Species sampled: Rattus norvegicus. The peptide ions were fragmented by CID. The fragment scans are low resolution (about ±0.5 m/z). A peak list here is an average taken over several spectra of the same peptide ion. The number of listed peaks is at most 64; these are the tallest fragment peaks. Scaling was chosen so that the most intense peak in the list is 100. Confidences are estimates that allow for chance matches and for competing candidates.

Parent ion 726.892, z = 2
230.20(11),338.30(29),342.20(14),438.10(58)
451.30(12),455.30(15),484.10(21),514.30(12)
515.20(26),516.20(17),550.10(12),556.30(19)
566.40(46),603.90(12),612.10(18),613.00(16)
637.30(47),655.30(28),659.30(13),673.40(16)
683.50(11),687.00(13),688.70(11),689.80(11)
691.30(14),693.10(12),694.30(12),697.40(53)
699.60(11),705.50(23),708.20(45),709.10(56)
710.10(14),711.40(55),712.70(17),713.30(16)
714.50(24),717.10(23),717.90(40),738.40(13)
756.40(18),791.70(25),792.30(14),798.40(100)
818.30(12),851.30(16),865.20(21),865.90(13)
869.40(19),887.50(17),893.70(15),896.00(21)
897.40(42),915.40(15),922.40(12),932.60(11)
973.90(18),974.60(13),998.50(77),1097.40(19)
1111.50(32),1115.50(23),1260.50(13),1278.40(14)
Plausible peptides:
1. DLLLTVTMDLYR	very strong
Mods: none | Elemental formula: C65H109N15O20S | Theoretical neutral mass: 1451.7694 Da
Labelled peaks:
| m/z | ion |
|---|---|
| 798.40 | y6 |
| 998.50 | y8 |
| 697.40 | y5 |
| 637.30 | b6-H2O |
| 566.40 | y4 |
| 897.40 | y7 |
| 717.90 | p-H2O++ |
| 1111.50 | y9 |
| 338.30 | y2 |
| 655.30 | b6 |
| 1115.50 | b10 |
| 869.40 | b8-H2O |
| 556.30 | b5 |
| 756.40 | b7 |
| 887.50 | b8 |
| 455.30 | b4 |
| 342.20 | b3 |
| 738.40 | b7-H2O |
| 1260.50 | b11-H2O |
| 451.30 | y3 |